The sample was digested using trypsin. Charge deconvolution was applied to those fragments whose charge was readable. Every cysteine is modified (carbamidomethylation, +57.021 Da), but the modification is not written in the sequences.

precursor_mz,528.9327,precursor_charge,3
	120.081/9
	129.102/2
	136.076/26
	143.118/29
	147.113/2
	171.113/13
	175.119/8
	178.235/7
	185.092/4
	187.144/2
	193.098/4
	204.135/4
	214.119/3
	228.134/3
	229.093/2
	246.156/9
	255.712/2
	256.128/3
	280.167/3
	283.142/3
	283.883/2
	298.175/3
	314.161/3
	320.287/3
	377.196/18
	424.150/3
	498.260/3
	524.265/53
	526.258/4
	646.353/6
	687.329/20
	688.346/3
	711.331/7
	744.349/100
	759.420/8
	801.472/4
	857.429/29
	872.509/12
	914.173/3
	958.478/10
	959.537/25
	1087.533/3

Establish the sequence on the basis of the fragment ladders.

The neutral mass calculated from the precursor m/z 528.9327 and charge 3+ is 1583.776 Da.

With water plus a proton (19.018) as the starting point, the y ladder from the C-terminus reads:
y1 175.119: +156.101 = R
y2 246.156: +71.037 = A
y3 377.196: +131.040 = M
y4 524.265: +147.069 = F
y5 687.329: +163.064 = Y
y6 744.349: +57.020 = G
y7 857.429: +113.080 = L/I
y8 958.478: +101.049 = T
y9 1087.533: +129.055 = E
Step from the last y ion to MH+: 497.25 = unidentified residues

Sequence with mass gaps: [gap 497.25]ETLGYFMAR. L is written for L/I.

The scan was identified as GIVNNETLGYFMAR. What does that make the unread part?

497.25 Da is GIVNN, whose residues add up to 497.260.
Total: 1583.777 Da calculated, 1583.776 Da from the precursor.

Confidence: almost certain
Peak identities: 744.35 y6; 524.27 y4; 143.12 a2; 857.43 y7; 136.08 Imm-Y; 687.33 y5; 377.20 y3; 171.11 b2; 958.48 y8; 120.08 Imm-F; 246.16 y2; 175.12 y1; 711.33 b7-NH3; 214.12 VN internal; 1087.53 y9; 229.09 NN internal